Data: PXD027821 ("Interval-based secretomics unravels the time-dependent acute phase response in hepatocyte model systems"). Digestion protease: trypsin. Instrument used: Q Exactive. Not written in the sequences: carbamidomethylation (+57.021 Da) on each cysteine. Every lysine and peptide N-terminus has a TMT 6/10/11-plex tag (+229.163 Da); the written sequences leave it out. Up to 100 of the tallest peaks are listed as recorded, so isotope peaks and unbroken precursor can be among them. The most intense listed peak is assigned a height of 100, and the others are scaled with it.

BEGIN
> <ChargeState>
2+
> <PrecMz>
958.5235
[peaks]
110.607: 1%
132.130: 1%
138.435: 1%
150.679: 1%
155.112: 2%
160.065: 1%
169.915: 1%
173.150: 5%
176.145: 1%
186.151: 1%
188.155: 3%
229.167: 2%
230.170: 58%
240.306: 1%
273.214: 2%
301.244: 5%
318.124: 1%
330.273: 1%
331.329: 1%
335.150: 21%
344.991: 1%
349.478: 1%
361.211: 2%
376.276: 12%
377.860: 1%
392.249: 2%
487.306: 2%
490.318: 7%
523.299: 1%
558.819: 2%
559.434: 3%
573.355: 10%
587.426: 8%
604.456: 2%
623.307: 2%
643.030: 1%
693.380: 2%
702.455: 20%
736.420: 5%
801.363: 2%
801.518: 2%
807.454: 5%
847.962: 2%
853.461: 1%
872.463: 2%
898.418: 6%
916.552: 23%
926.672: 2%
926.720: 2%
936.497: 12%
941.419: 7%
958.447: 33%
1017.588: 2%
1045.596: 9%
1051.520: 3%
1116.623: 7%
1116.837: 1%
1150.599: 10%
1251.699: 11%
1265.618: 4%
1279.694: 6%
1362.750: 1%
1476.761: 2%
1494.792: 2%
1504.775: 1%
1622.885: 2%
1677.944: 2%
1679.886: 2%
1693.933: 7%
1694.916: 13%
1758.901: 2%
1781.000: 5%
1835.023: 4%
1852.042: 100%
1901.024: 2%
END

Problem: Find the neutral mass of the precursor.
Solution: M = (m/z − 1.00728) × 2 = 1915.032 Da.

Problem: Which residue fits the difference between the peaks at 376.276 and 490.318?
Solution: Gap 114.042: asparagine (N), residue mass 114.043.

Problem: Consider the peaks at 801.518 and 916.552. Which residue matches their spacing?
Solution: The match is aspartate (D): gap 115.034, residue mass 115.027.

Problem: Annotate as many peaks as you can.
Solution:
376.276: y1 +K
490.318: y2 +N
587.426: b1 +K
702.455: b2 +D
801.518: b3 +V
916.552: b4 +D
1045.596: b5 +E
523.299: b5^2+
1116.623: b6 +A
558.819: b6^2+
1279.694: b7 +Y
573.355: y3-64
736.420: y4-64
807.454: y5-64
936.497: y6-64
1051.520: y7-64
1150.599: y8-64
1265.618: y9-64
559.434: a1
1251.699: a7
230.170: cleaved tag

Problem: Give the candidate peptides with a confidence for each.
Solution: KDVDEAYM[+15.9949]NK
Certainty: very high, 99%
Competing matches: nothing close

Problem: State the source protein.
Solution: Keratin, type II cytoskeletal 8 (KRT8, P05787), residues 198 to 207.

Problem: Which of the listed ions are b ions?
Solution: b1, b2, b3, b4, b5, b6 and b7.